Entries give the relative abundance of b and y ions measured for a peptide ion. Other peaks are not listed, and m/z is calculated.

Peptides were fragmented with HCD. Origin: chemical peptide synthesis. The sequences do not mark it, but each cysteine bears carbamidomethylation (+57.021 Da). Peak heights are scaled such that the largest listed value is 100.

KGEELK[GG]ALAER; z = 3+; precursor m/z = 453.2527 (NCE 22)
175.119 | 4 (y1); 244.645 | 7 (y4 2+);
280.164 | 2 (y5 2+); 304.162 | 10 (y2);
315.166 | 3 (b3); 375.199 | 62 (y3);
400.219 | 41 (b6 2+); 401.233 | 24 (y6 2+);
435.738 | 23 (b7 2+); 444.209 | 9 (b4);
457.775 | 6 (y7 2+); 488.283 | 68 (y4);
492.280 | 17 (b8 2+); 527.798 | 5 (b9 2+);
557.293 | 38 (b5); 559.320 | 100 (y5);
586.817 | 2 (y9 2+); 592.320 | 2 (b10 2+);
615.328 | 7 (y10 2+); 799.431 | 9 (b6);
801.458 | 4 (y6); 870.468 | 8 (b7)

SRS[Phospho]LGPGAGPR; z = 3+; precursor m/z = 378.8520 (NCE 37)
175.119 | 35 (y1); 244.140 | 8 (b2);
272.172 | 9 (y2); 277.656 | 10 (y6 2+);
329.193 | 25 (y3); 400.230 | 28 (y4);
411.139 | 11 (b3); 457.252 | 100 (y5);
554.305 | 22 (y6); 581.244 | 16 (b5);
611.326 | 6 (y7)

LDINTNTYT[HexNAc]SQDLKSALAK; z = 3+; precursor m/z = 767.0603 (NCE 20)
229.118 | 30 (b2); 342.202 | 16 (b3);
456.245 | 15 (b4); 557.293 | 11 (b5);
682.867 | 9 (y11 2+); 764.399 | 8 (y12 2+);
814.923 | 17 (y13 2+); 871.944 | 45 (y14 2+);
922.468 | 47 (y15 2+); 979.489 | 100 (y16 2+);
1036.031 | 47 (y17 2+); 1093.545 | 22 (y18 2+)

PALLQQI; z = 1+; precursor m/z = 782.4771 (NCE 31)
132.102 | 5 (y1); 169.097 | 46 (b2);
260.160 | 12 (y2); 282.181 | 100 (b3);
388.219 | 9 (y3); 395.265 | 31 (b4);
523.324 | 27 (b5); 651.382 | 18 (b6)

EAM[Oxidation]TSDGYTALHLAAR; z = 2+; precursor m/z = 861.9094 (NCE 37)
175.119 | 35 (y1); 201.087 | 17 (b2);
246.156 | 21 (y2); 317.193 | 42 (y3);
348.122 | 20 (b3); 430.277 | 42 (y4);
567.336 | 66 (y5); 680.420 | 33 (y6);
751.457 | 55 (y7); 852.505 | 79 (y8);
1015.568 | 32 (y9); 1072.590 | 100 (y10);
1187.617 | 56 (y11); 1274.649 | 63 (y12);
1375.696 | 49 (y13)

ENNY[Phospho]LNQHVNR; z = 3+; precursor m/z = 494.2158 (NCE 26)
175.119 | 10 (y1); 244.093 | 7 (b2);
263.148 | 10 (y4 2+); 289.162 | 18 (y2);
327.178 | 9 (y5 2+); 384.199 | 87 (y6 2+);
388.230 | 24 (y3); 440.741 | 100 (y7 2+);
525.289 | 29 (y4); 562.256 | 86 (y8 2+);
619.277 | 92 (y9 2+); 653.348 | 8 (y5);
676.299 | 15 (y10 2+); 767.391 | 13 (y6);
880.475 | 3 (y7)

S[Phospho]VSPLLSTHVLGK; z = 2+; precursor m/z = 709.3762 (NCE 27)
147.113 | 4 (y1); 204.134 | 20 (y2);
267.074 | 12 (b2); 317.218 | 17 (y3);
354.106 | 21 (b3); 416.287 | 6 (y4);
451.159 | 2 (b4); 484.300 | 3 (y9 2+);
532.827 | 100 (y10 2+); 553.346 | 5 (y5);
564.243 | 5 (b5); 576.343 | 72 (y11 2+);
625.877 | 4 (y12 2+); 654.393 | 7 (y6);
677.327 | 3 (b6); 741.425 | 40 (y7);
854.509 | 29 (y8); 967.594 | 10 (y9);
1064.646 | 62 (y10); 1101.534 | 4 (b10);
1151.678 | 8 (y11); 1214.618 | 7 (b11);
1271.640 | 2 (b12)

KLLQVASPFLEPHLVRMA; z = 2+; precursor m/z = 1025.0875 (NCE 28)
242.186 | 8 (b2); 355.270 | 23 (b3);
377.197 | 27 (y3); 476.265 | 19 (y4);
483.329 | 15 (b4); 582.397 | 58 (b5);
653.434 | 46 (b6); 740.466 | 69 (b7);
783.927 | 4 (y14 2+); 823.461 | 100 (y7);
904.498 | 8 (y16 2+); 952.503 | 19 (y8);
1065.587 | 8 (y9); 1226.714 | 19 (b11);
1309.708 | 50 (y11); 1396.741 | 23 (y12);
1467.778 | 15 (y13)

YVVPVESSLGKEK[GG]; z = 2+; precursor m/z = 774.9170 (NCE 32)
261.156 | 9 (y1); 263.139 | 99 (b2);
362.207 | 8 (b3); 390.198 | 6 (y2);
459.260 | 2 (b4); 518.293 | 8 (y3);
575.315 | 26 (y4); 594.317 | 55 (y10 2+);
643.851 | 17 (y11 2+); 688.399 | 11 (y5);
774.403 | 17 (b7); 775.431 | 22 (y6);
862.463 | 30 (y7); 991.505 | 41 (y8);
1090.574 | 12 (y9); 1187.627 | 100 (y10);
1286.695 | 9 (y11)

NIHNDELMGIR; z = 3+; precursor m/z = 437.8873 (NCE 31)
175.119 | 30 (y1); 228.134 | 3 (b2);
238.636 | 3 (y4 2+); 288.203 | 5 (y2);
345.224 | 86 (y3); 365.193 | 14 (b3);
476.265 | 100 (y4); 479.236 | 5 (b4);
542.764 | 3 (y9 2+); 589.349 | 24 (y5);
594.263 | 15 (b5); 718.392 | 3 (y6);
723.306 | 46 (b6); 833.419 | 1 (y7);
836.390 | 10 (b7); 947.461 | 3 (y8)